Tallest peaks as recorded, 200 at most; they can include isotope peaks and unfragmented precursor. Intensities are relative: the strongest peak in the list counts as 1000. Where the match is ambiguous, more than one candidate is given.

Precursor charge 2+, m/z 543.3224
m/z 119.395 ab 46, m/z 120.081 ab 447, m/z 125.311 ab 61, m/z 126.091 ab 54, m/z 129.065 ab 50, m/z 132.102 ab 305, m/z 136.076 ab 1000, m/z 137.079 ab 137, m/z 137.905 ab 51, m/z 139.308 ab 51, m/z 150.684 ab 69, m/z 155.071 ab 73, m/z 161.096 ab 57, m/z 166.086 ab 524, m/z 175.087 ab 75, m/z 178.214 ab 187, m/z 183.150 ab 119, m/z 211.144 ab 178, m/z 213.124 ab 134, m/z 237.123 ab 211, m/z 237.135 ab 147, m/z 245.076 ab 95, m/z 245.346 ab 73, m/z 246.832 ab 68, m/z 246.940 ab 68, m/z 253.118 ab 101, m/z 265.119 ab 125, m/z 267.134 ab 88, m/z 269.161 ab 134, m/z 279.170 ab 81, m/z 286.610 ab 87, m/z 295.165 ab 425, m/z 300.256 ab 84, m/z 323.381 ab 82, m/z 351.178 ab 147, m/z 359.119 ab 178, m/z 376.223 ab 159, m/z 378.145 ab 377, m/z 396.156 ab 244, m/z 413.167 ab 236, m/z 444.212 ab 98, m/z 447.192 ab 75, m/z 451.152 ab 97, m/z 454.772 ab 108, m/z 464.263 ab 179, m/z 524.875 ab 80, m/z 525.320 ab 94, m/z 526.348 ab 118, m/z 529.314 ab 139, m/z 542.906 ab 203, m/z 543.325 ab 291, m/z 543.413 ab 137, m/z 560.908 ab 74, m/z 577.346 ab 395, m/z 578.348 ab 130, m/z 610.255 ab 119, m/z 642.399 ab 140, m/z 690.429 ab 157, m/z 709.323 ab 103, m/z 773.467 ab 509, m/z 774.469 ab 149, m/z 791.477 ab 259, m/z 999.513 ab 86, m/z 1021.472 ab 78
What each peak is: 132.102 y1+, 136.076 Y immonium, 137.079 Y immonium 13C, 237.135 b2+, 295.165 y2+, 351.178 b3+, 464.263 b4+, 543.325 precursor++, 577.346 b5+, 578.348 b5+ 13C, 690.429 b6+, 773.467 b7-H2O+, 774.469 b7-H2O+ 13C, 791.477 b7+
Ranked matches:
- VHNLLLTYL | 99%
Molecular formula: C52H84N12O13
Theoretical neutral mass: 1084.6281 Da
Precursor error: +2.0 ppm
Explained intensity: 40%
Cleavages seen: 7 of 8
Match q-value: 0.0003
Source protein: ADP-ribosylation factor-like protein 6-interacting protein 1 (ARL6IP1, Q15041)
Taxon: Homo sapiens
Measured neutral mass: 1084.630 Da

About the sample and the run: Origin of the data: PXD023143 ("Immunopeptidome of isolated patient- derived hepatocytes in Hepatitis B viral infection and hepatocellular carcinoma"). Origin (species): Homo sapiens. HLA-I immunoprecipitation from isolated hepatocytes; peptides eluted with 0.15% TFA, 10 kDa filtered, C18/HLB desalted; nanoLC (50 cm C18, 2 h gradient) on Orbitrap Fusion Lumos, positive mode, DDA with HCD fragmentation. Recorded for this sample: extract: HLA-I bound peptides (immunoprecipitation). The spectra come from peptides that were not subjected to protease digestion. The measurements used Orbitrap Fusion Lumos as the mass spectrometer and HCD for fragmentation.